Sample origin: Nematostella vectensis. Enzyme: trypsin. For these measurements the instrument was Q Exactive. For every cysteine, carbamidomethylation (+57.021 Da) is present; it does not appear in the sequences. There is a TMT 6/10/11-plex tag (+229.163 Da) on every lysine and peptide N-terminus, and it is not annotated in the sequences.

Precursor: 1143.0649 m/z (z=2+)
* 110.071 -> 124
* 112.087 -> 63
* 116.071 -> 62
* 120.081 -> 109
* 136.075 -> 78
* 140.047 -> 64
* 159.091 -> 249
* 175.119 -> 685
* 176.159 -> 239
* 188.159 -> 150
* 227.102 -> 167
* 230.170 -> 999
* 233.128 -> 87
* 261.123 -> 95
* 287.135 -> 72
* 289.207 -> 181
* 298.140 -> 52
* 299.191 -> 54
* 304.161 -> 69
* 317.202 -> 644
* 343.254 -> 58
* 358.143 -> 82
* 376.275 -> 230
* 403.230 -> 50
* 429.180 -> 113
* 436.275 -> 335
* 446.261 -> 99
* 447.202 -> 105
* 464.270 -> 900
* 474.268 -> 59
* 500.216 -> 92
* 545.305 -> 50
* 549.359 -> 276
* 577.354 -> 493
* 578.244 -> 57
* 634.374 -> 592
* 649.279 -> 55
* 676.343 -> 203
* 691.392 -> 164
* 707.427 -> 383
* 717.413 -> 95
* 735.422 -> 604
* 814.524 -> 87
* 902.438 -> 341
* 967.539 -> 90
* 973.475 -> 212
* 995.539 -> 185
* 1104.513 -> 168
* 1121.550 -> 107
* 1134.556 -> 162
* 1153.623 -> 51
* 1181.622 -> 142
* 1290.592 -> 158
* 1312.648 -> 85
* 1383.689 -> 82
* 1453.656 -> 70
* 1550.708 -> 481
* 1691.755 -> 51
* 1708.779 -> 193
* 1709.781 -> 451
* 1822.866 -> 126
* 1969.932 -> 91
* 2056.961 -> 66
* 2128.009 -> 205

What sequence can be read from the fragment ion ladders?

A neutral mass of 2284.115 Da follows from the precursor at m/z 1143.0649 with charge 2+.

y series read C-terminus first; origin at water plus a proton (19.018):
y1 175.119: +156.101 = R
y2 304.161: +129.042 = E
y3 403.230: +99.069 = V
y4 474.268: +71.038 = A
y5 545.305: +71.037 = A
y6 676.343: +131.038 = M
y8 902.438: +226.095 = possibly E + P
y9 973.475: +71.037 = A
y10 1104.513: +131.038 = M
y11 1290.592: +186.079 = W
y12 1453.656: +163.064 = Y
y13 1550.708: +97.052 = P
y15 1708.779: +158.071 = possibly A + S, or G + T
Spacing between the final y ion and MH+: 576.34 = unidentified residues

b fragments, read from the N-terminus, starting with one proton (1.007):
b1 317.202: +316.195 = S with the terminal +229.16
b2 464.270: +147.068 = F
b3 577.354: +113.084 = L/I
b4 634.374: +57.020 = G
b5 735.422: +101.048 = T
b7 995.539: +260.117 = possibly L/I + M(+15.99), or P + Y
b8 1181.622: +186.083 = W
b9 1312.648: +131.026 = M
b10 1383.689: +71.041 = A

Reading, N- to C-terminus: SFLGTPYWMA<226.095>MAAVER (unresolved stretches are given as masses). Mass does not tell L from I, so L stands for either.

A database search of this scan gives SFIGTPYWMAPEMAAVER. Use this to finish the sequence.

226.095: PE, 226.095 by calculation
Peptide mass: 2284.122 Da (calculated).

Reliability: 99%
Annotation: Imm-R-NH3 at 112.087, Imm-F at 120.081, Imm-Y at 136.075, Imm-W at 159.091, y1 at 175.119, int. PE at 227.102, cleaved tag at 230.170, int. PY-CO at 233.128, int. PY at 261.123, y2-NH3 at 287.135, a1 at 289.207, int. APE at 298.140, y2 at 304.161, b1 at 317.202, int. PEM at 358.143, y3 at 403.230, int. MAPE at 429.180, a2 at 436.275, b2-H2O at 446.261, int. PYW at 447.202, b2 at 464.270, y4 at 474.268, int. PEMAA at 500.216, y5 at 545.305, a3 at 549.359, b3 at 577.354, int. PYWM at 578.244, b4 at 634.374, int. PYWMA at 649.279, y6 at 676.343, a5 at 707.427, b5-H2O at 717.413, b5 at 735.422, y8 at 902.438, a7 at 967.539, y9 at 973.475, b7 at 995.539, y10 at 1104.513, p-NH3 2+ at 1134.556, a8 at 1153.623, b8 at 1181.622, y11 at 1290.592, b9 at 1312.648, b10 at 1383.689, y12 at 1453.656, y13 at 1550.708, y15-NH3 at 1691.755, y15 at 1708.779